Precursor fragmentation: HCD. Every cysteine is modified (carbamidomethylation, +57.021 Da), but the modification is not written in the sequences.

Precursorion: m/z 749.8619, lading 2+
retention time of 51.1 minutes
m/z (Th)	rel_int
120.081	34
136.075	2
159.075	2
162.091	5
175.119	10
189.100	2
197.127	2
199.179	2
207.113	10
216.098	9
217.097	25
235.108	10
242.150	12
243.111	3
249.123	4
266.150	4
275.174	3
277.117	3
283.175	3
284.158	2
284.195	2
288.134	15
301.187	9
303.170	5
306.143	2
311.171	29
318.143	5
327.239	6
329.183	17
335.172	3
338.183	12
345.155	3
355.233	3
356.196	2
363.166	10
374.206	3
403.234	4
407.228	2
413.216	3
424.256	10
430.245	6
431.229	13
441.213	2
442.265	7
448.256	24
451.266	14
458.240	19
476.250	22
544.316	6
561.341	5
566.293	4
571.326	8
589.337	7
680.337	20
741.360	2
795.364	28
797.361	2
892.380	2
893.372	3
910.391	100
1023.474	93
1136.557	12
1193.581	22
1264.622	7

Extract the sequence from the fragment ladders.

The 2+ precursor ion, m/z 749.8619, has neutral mass 1497.709 Da.

y series, reading in from the C-terminus, initial value water plus a proton (19.018):
y1 175.119: +156.101 = R
y2 338.183: +163.064 = Y
y3 451.266: +113.083 = L/I
y4 566.293: +115.027 = D
y5 680.337: +114.044 = N
y6 795.364: +115.027 = D
y7 910.391: +115.027 = D
y8 1023.474: +113.083 = L/I
y9 1136.557: +113.083 = L/I
y10 1193.581: +57.024 = G
y11 1264.622: +71.041 = A
Gap between the last y ion and the whole peptide (MH+): 234.09 = a gap consistent with A + Y, or F + S, or H + P

b series | from N-terminus | start H+ (1.007):
b2 235.108: +234.101 = a gap consistent with A + Y, or F + S, or H + P
b3 306.143: +71.035 = A
b4 363.166: +57.023 = G
b5 476.250: +113.084 = L/I
b6 589.337: +113.087 = L/I

Putting the steps together: [gap 234.101]AGLLDDNDLYR. This is not a full sequence. L is written for L/I.

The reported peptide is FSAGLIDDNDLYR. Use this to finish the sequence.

Gap 234.101 -> FS (234.100)
The whole peptide comes to 1497.710 Da, against 1497.709 measured.

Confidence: 0.99
Peak annotations: 120.081 = imm(F) | 136.075 = imm(Y) | 159.075 = internal SA | 175.119 = y1 | 207.113 = a2 | 216.098 = internal SAG | 217.097 = b2-18 | 235.108 = b2 | 242.150 = internal AGL | 284.195 = internal GLI | 288.134 = b3-18 | 306.143 = b3 | 329.183 = internal SAGL | 335.172 = a4 | 338.183 = y2 | 345.155 = b4-18 | 355.233 = internal AGLI | 363.166 = b4 | 448.256 = a5 | 451.266 = y3 | 458.240 = b5-18 | 476.250 = b5 | 561.341 = a6 | 566.293 = y4 | 571.326 = b6-18 | 589.337 = b6 | 680.337 = y5 | 795.364 = y6 | 892.380 = y7-18 | 893.372 = y7-17 | 910.391 = y7 | 1023.474 = y8 | 1136.557 = y9 | 1193.581 = y10 | 1264.622 = y11